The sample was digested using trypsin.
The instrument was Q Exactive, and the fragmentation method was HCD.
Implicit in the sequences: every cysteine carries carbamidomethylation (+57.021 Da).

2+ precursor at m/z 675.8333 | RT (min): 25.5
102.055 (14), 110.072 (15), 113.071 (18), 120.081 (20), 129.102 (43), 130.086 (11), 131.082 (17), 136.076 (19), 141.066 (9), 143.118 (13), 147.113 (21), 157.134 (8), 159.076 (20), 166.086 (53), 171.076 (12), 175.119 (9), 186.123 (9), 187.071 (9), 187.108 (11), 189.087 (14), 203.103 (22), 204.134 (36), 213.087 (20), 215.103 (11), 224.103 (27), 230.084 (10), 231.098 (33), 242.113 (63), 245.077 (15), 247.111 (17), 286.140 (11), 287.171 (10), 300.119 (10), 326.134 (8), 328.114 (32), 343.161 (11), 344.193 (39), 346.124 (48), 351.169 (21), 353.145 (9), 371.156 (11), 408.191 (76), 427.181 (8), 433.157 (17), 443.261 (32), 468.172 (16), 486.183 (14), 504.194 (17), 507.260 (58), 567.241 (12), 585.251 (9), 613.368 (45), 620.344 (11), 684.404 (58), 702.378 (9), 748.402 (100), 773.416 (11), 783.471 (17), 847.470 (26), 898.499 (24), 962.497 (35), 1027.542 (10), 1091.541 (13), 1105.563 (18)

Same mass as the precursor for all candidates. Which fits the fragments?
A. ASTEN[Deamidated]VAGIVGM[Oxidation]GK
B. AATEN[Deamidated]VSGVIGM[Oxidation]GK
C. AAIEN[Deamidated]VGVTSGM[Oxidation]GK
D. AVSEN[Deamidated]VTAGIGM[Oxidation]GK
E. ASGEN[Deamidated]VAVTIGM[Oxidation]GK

Chosen: A (ASTEN[Deamidated]VAGIVGM[Oxidation]GK).

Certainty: 99%
Fragment assignments: 748.402 is y8, 408.191 is y4, 242.113 is b3-H2O, 684.404 is y8-CH4SO, 507.260 is y5, 346.124 is int(TEN[Deamidated]), 613.368 is y7-CH4SO, 129.102 is y1-H2O, 344.193 is y4-CH4SO, 204.134 is y2, 962.497 is y10, 231.098 is int(TE), 328.114 is int(TEN[Deamidated]-H2O), 443.261 is y5-CH4SO, 847.470 is y9, 898.499 is y10-CH4SO, 203.103 is int(TE-CO), 351.169 is y3, 147.113 is y1, 159.076 is b2, 213.087 is int(TE-H2O), 131.082 is a2, 783.471 is y9-CH4SO, 504.194 is b5, 433.157 is int(STEN[Deamidated]), 245.077 is int(EN[Deamidated]), 102.055 is imm(E), 189.087 is int(ST), 486.183 is b5-H2O, 1091.541 is y11, 171.076 is int(ST-H2O), 620.344 is y6, 371.156 is b4-H2O, 187.108 is y2-NH3, 343.161 is int(N[Deamidated]VAG), 286.140 is int(N[Deamidated]VA), 130.086 is y1-NH3, 215.103 is int(N[Deamidated]V), 287.171 is y3-CH4SO, 1027.542 is y11-CH4SO, 585.251 is b6-H2O, 141.066 is b2-H2O, 186.123 is y2-H2O